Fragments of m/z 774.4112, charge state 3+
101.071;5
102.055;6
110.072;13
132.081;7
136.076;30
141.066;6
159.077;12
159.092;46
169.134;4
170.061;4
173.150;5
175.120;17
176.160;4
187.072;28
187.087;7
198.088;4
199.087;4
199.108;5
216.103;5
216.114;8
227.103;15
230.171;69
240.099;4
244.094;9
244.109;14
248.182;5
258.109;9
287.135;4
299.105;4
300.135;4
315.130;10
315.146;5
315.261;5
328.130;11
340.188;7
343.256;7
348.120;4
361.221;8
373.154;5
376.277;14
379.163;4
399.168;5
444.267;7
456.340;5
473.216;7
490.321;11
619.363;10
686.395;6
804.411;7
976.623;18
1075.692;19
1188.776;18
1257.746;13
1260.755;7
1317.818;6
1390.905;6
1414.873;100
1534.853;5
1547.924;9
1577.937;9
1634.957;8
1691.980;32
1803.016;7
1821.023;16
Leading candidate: GEAGWEGGYPEIVK(tmt)ENK(tmt) [confident, 99%]
Modified residues: a TMT 6/10/11-plex tag on K14 and a TMT 6/10/11-plex tag on K17 | Monoisotopic mass: 2320.2105 Da | Precursor error: +0.5 ppm | Matched intensity: 72% | Backbone bonds with an ion: 15 of 16 | From protein: RNA cytosine C(5)-methyltransferase NSUN2 (NSUN2, Q08J23) | Residues: 30-46 | Order not shown by the fragments: G1-E2
Fragment assignments: 376.277: y1+ +K(tmt); 490.321: y2+ +N; 619.363: y3+ +E; 976.623: y4+ +K(tmt); 1075.692: y5+ +V; 1188.776: y6+ +I; 1317.818: y7+ +E; 1414.873: y8+ +P; 1577.937: y9+ +Y; 1634.957: y10+ +G; 1691.980: y11+ +G; 1821.023: y12+ +E; 187.072: b2+ +GE; 258.109: b3+ +A; 315.130: b4+ +G; 1803.016: y12-H2O+; 240.099: b3-H2O+; 159.077: a2+; 287.135: a4+; 199.108: internal PE-CO; 216.114: internal GW-CO; 227.103: internal PE; 244.094: internal EN; 244.109: internal GW; 315.146: internal AGW; 340.188: internal PEI; 373.154: internal GWE; 102.055: imm(E); 136.076: imm(Y); 159.092: imm(W); 230.171: cleaved tag

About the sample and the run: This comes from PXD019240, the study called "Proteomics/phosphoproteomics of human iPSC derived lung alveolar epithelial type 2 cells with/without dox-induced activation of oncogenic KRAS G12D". The specimen is from Homo sapiens. Recorded for this sample: strain: iPSC line with NKX2-1 GFP and SFTPC tdTomato reporters; material: iPSC-derived alveolar epithelial type 2 cells; genotype: doxycycline-inducible KRAS G12D in AAVS1; extract: whole proteome; tmt mix: doxycycline vs vehicle. Proteins were cut into peptides with trypsin. MS instrument: Q Exactive HF-X. Fragment peaks have been charge-reduced to 1+ wherever their charge could be determined.